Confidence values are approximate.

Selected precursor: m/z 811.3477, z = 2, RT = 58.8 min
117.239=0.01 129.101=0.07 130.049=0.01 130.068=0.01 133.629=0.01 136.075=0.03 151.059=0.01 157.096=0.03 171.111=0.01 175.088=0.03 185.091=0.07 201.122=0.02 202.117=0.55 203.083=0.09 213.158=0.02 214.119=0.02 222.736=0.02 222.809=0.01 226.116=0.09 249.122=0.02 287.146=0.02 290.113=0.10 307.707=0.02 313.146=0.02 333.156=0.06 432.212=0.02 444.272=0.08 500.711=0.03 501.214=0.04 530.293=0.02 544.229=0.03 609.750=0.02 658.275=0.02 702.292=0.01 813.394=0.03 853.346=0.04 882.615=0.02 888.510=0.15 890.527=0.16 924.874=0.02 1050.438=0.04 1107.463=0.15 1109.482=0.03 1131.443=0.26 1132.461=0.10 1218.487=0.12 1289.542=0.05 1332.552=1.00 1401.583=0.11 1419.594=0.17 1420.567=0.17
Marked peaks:
y2 +PS-[Amidated] 202.12
y3 +M 333.16
y9 1050.44
y10 +G 1107.46
y12 +PQ 1332.55
y13 +S 1419.59
b2 +MA 203.08
b3 +S 290.11
b12 1289.54
b13 +M 1420.57
y11-NH3 1218.49
y11-NH3++ 609.75
y12-NH3++ 658.28
y13-H2O 1401.58
a2 175.09
internal-SP-CO 157.10
internal-SP 185.09
internal-PQ 226.12
internal-SPQ 313.15
Proposed peptide: MASPQGGDNFHFMPS-[Amidated]
Reliability: good
Molecular formula: C70H100N20O21S2; Intensity explained: 68%; Backbone bonds with an ion: 6 of 14; Order not shown by the fragments: M1-A2, P4-Q5, G7-F12, P14-S15

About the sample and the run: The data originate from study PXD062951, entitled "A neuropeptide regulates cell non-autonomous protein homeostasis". This one is from Caenorhabditis elegans. Experimental condition: material: whole worms (adult hermaphrodites); time: day 2 of adulthood; medium: liquid culture with E. coli OP50; extract: methanol/water/acetic acid peptide extract, delipidated, size-excluded, C18 desalted. No protease digestion was performed before the peptides were measured. Acquired on Q Exactive.